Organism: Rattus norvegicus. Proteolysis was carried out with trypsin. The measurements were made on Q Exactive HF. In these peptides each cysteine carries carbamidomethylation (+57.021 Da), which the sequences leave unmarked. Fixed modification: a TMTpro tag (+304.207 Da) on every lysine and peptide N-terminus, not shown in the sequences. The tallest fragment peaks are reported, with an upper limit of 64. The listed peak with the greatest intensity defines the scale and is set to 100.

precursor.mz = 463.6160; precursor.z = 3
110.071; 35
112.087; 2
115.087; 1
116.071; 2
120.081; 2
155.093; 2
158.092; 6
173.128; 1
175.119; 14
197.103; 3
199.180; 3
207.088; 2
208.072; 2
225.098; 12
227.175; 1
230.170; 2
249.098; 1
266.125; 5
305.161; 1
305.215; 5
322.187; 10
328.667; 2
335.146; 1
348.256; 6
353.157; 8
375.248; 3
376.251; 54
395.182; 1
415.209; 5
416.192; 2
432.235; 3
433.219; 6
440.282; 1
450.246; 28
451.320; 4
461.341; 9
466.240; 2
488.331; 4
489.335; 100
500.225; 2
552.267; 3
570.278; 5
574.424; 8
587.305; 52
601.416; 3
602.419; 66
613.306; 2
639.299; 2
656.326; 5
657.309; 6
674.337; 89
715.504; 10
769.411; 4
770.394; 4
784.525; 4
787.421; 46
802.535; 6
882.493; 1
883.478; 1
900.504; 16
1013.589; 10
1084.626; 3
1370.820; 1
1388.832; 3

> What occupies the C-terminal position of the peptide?
Arginine, written R.

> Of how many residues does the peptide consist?
A total of 9 residues.

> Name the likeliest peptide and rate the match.
1. ALLLSHQFR: 99%

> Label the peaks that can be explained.
y1 = 175.12 | y2 = 322.19 | y3 = 450.25 | y4 = 587.31 | y5 = 674.34 | y6 = 787.42 | y7 = 900.50 | y8 = 1013.59 | b1 = 376.25 | b2 = 489.34 | b3 = 602.42 | b4 = 715.50 | b5 = 802.54 | y1-NH3 = 158.09 | y2-NH3 = 305.16 | y3-H2O = 432.24 | y3-NH3 = 433.22 | y4-NH3 = 570.28 | y5-H2O = 656.33 | y5-NH3 = 657.31 | y5-H2O^2 = 328.67 | y6-H2O = 769.41 | y6-NH3 = 770.39 | y7-H2O = 882.49 | y7-NH3 = 883.48 | b5-H2O = 784.53 | a1 = 348.26 | a2 = 461.34 | a3 = 574.42 | p = 1388.83 | SH-CO internal = 197.10 | LL-CO internal = 199.18 | SH-H2O internal = 207.09 | SH internal = 225.10 | LL internal = 227.18 | HQ internal = 266.13 | SHQ-H2O internal = 335.15 | SHQ internal = 353.16 | LSHQ internal = 466.24 | SHQF internal = 500.23 | imm H = 110.07 | imm R-NH3 = 112.09 | imm F = 120.08 | intact tag = 305.22

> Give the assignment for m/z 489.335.
m/z 489.335 is labelled b2, which refers to the first 2 residues (AL), charge 1+.